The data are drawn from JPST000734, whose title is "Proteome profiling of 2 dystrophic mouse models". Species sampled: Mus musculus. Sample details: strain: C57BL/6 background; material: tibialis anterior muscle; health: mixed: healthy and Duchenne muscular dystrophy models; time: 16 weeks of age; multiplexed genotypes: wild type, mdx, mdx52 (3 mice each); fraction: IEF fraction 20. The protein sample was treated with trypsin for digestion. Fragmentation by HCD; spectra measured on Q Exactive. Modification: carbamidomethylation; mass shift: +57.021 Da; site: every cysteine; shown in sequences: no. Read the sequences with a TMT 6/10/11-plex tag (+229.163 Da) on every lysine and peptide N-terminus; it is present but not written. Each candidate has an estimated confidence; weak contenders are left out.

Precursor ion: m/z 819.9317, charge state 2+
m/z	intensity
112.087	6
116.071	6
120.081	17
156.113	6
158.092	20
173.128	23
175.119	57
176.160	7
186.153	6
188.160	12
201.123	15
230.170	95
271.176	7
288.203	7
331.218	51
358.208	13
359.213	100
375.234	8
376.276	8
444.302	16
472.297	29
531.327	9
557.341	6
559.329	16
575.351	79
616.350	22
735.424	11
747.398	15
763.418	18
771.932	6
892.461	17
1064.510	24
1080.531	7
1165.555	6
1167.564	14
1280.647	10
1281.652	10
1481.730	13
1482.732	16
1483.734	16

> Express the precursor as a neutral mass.
From (m/z − 1.00728) × 2 we get 1637.849 Da.

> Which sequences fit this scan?
EISGFEGDTVSLR, 99%

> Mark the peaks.
immonium R-NH3 at 112.087; immonium F at 120.081; y1-NH3 at 158.092; internal IS-CO at 173.128; y1 at 175.119; internal IS at 201.123; cleaved tag at 230.170; y2-NH3 at 271.176; y2 at 288.203; a1 at 331.218; y3-NH3 at 358.208; b1 at 359.213; y3 at 375.234; a2 at 444.302; b2 at 472.297; y5-H2O at 557.341; b3 at 559.329; y5 at 575.351; b4 at 616.350; a5 at 735.424; y7 at 747.398; b5 at 763.418; b6 at 892.461; b8 at 1064.510; y10 at 1080.531; b9 at 1165.555; y11 at 1167.564; y12 at 1280.647; y12 M+1 at 1281.652

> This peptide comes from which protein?
CMRF35-like molecule 9 (Cd300lg, Q1ERP8), residues 24 to 36.